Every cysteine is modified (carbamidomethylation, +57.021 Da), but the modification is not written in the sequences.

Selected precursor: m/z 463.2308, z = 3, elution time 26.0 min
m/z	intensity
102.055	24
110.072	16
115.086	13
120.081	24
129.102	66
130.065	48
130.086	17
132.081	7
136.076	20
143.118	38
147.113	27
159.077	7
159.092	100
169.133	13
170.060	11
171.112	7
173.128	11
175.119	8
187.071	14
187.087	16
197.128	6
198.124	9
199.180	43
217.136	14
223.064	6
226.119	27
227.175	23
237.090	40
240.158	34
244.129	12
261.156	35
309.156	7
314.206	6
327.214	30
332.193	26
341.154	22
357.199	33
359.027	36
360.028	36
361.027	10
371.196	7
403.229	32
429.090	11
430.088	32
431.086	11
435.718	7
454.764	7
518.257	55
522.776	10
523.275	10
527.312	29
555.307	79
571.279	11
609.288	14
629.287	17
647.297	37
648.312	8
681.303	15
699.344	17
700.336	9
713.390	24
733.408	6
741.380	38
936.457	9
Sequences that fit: {"GIRPMWEDAANK": "99%"}
Modifications: none | Chemical formula: C60H94N18O18S | Precursor error: -0.6 ppm | Matched intensity: 52% | Bond coverage: 9 of 11 | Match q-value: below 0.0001 | Observed mass: 1386.671 Da
Annotated peaks: imm E (102.055), y1-18 (129.102), y1-17 (130.086), a2 (143.118), y1 (147.113), int DA-28 (159.077), imm W (159.092), b2 (171.112), int DA (187.071), y2-17 (244.129), y2 (261.156), b3 (327.214), y3 (332.193), b6^2+ (371.196), y4 (403.229), b7^2+ (435.718), y5 (518.257), a5 (527.312), b5 (555.307), int RPMW (571.279), y10^2+ (609.288), y6-18 (629.287), y6 (647.297), a6 (713.390), b6 (741.380)

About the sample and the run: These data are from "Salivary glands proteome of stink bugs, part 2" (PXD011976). Species sampled: Nezara viridula. The sample: material: salivary glands; sex and stage: mature female; extract: soluble protein extract, trypsin digest. The proteins were cleaved with trypsin. The instrument used was Q Exactive Plus.